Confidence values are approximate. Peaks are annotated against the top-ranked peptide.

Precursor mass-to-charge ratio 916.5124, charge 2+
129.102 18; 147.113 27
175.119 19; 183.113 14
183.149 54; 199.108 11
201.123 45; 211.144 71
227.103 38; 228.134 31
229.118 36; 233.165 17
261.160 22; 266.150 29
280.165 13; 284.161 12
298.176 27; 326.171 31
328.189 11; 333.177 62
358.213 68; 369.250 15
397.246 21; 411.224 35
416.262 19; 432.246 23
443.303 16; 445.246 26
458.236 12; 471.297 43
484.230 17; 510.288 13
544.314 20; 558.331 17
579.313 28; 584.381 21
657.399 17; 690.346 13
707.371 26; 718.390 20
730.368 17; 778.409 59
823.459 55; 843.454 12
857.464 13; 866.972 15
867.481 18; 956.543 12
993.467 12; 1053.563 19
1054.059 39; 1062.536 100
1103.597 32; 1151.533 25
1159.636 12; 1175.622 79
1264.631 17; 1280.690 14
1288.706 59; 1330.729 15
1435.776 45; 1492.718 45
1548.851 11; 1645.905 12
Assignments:
129.102 → y1-H2O
147.113 → y1
183.149 → PL-CO internal
211.144 → PL internal
233.165 → LF-CO internal
261.160 → LF internal
266.150 → b3-H2O
280.165 → SPL-H2O internal
284.161 → b3
298.176 → SPL internal
333.177 → y3
358.213 → PLF internal
369.250 → a4
397.246 → b4
432.246 → y4
445.246 → SPLF internal
458.236 → y8 2+
471.297 → PLFL internal
484.230 → FHAQ internal
544.314 → b5
579.313 → y5
584.381 → PLFLL internal
657.399 → b6
690.346 → y6-NH3
707.371 → y6
718.390 → y12 2+
778.409 → y7
823.459 → y14 2+
843.454 → b15 2+
866.972 → y15 2+
867.481 → y15 2+ iso1
1062.536 → y9
1175.622 → y10
1288.706 → y11
1435.776 → y12
1548.851 → y13
1645.905 → y14
Best candidate: VSPLFLLFHAQFVGEK
Est. probability: 99%
Other candidates: -
Intensity explained: 66%; Source protein: DNA phosphorothioation protein DptG (dptG, E2D682); Residues: 88-103; Taxon: Salmonella enterica; Observed mass: 1831.010 Da

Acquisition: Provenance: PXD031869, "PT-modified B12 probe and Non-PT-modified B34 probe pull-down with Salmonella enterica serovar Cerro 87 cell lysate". Organism of origin: Salmonella enterica subsp. enterica serovar Cerro. Sample details: strain: Cerro 87; material: cell lysate pull-down; medium: LB; treatment: PT-modified DNA probe B12 pull-down. The protease here was trypsin. The mass spectrometer was Q Exactive.